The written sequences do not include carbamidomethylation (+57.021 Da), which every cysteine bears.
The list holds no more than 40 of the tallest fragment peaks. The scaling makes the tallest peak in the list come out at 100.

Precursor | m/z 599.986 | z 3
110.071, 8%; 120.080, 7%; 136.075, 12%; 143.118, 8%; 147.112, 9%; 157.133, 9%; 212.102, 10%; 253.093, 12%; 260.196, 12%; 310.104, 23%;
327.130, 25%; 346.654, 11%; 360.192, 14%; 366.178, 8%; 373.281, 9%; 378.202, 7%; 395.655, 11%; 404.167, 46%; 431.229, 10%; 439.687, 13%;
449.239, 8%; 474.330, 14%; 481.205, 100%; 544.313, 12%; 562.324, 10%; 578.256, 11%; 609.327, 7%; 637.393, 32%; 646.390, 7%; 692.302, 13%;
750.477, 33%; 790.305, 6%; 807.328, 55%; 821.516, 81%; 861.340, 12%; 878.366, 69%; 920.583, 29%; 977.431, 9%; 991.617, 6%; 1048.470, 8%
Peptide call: HDLDPNDAVALYTLIK - 0.99
Chemical formula: C81H128N20O26; Cleavages seen: 14 of 15; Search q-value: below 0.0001; Protein match: Uncharacterized protein (Rv0613c, I6Y897); Position in protein: 260-275; Species: Mycobacterium tuberculosis; Observed mass: 1796.936 Da; Residues whose order the peaks leave open: H1-D2
Assignments: {"H immonium": 110.071, "Y immonium": 136.075, "y1": 147.112, "int PN": 212.102, "b2": 253.093, "y2": 260.196, "int DPN": 327.130, "b6²⁺": 346.654, "int LYT-H2O": 360.192, "b3": 366.178, "y3": 373.281, "int LYT": 378.202, "b7-NH3²⁺": 395.655, "b7²⁺": 404.167, "b8²⁺": 439.687, "int ALYT": 449.239, "y4": 474.330, "b4": 481.205, "b5": 578.256, "y5": 637.393, "b6": 692.302, "y6": 750.477, "b7-NH3": 790.305, "b7": 807.328, "y7": 821.516, "b8-NH3": 861.340, "b8": 878.366, "y8": 920.583, "b9": 977.431, "y9": 991.617, "b10": 1048.470}

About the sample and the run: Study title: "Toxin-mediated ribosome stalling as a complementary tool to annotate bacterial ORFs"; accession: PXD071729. Sample organism: Mycobacterium tuberculosis H37Rv. The protein sample was treated with trypsin for digestion. Note that the instrument was Orbitrap Eclipse.